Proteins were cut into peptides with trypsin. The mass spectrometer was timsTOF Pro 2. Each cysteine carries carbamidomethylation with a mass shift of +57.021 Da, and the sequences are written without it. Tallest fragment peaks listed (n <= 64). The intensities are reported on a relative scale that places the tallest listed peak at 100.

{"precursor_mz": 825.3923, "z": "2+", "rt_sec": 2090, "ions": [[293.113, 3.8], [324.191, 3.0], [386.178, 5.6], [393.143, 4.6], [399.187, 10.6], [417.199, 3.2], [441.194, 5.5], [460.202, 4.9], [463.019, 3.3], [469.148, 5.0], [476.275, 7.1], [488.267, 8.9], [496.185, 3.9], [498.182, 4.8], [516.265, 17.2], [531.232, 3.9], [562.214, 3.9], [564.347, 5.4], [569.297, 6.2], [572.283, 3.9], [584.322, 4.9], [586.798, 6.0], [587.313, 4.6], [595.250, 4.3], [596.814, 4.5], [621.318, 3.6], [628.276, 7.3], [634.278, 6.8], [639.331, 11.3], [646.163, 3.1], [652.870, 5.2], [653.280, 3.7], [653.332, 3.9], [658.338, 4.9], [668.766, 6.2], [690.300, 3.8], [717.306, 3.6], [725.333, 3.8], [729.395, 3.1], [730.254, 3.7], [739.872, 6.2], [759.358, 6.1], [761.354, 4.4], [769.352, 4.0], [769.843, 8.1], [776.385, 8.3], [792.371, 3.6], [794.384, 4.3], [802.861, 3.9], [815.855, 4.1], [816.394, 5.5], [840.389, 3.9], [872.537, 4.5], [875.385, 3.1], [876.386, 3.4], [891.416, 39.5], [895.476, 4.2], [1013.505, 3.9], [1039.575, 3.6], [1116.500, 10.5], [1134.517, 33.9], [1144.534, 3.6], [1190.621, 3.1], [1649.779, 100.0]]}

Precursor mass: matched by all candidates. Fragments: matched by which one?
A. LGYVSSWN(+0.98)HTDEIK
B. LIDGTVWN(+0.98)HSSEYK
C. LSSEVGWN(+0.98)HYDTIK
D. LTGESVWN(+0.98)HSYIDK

C, LSSEVGWN(+0.98)HYDTIK. Matched ions (b and y): 0 for A, 0 for B, 9 for C and 1 for D.

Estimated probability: 0.99
Peaks accounted for: 399.187 [b4-H2O], 417.199 [b4], 476.275 [y4], 488.267 [a5], 516.265 [b5], 621.318 [y5-H2O], 639.331 [y5], 725.333 [y12^2+], 759.358 [b7], 776.385 [y6], 816.394 [p-H2O^2+], 891.416 [y7], 1116.500 [y9-H2O], 1134.517 [y9], 1649.779 [p]